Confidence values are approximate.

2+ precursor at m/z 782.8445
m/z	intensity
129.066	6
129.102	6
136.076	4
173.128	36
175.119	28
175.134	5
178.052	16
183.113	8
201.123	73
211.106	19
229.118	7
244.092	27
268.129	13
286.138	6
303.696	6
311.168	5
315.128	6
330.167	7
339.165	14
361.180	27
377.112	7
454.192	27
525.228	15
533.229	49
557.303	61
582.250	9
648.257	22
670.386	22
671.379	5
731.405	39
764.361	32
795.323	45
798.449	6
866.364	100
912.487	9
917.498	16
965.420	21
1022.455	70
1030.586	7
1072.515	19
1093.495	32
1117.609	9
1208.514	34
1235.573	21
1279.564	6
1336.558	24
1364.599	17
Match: EVGADAGVAFDGDADR
Match confidence: almost certain
Mods: none | Monoisotopic mass: 1563.6801 Da | Mass error: -3.6 ppm | Explained intensity: 65% | Bond coverage: 12 of 15 | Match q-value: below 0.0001 | Protein's organism: Amycolatopsis mediterranei | Neutral mass: 1563.674 Da | Order taken from the database: E1-V2, G12-D13, A14-D15
Peak annotations: 175.119 -> y1; 361.180 -> y3; 533.229 -> y5; 648.257 -> y6; 795.323 -> y7; 866.364 -> y8; 965.420 -> y9; 1022.455 -> y10; 1093.495 -> y11; 1208.514 -> y12; 1279.564 -> y13; 1336.558 -> y14; 229.118 -> b2; 286.138 -> b3; 211.106 -> b2-H2O; 268.129 -> b3-H2O; 339.165 -> b4-H2O; 454.192 -> b5-H2O; 525.228 -> b6-H2O; 582.250 -> b7-H2O; 201.123 -> a2; 129.066 -> internal-GA; 244.092 -> internal-GAD; 315.128 -> internal-GADA
Probably mixed in: TVEYC(cam)NQLPVGER [z=2] - 330.167 -> b3; 557.303 -> y5; 670.386 -> y6; 798.449 -> y7; 912.487 -> y8; 1072.515 -> y9; 1235.573 -> y10

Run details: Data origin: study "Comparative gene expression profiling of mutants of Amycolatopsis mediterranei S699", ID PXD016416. The sample originates from Amycolatopsis mediterranei S699. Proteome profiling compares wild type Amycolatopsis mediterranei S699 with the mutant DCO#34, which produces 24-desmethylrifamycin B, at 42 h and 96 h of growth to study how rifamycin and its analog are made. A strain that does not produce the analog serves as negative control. Sample conditions: material: cells. Peptides were produced with trypsin as the protease. Note that the instrument was Q Exactive.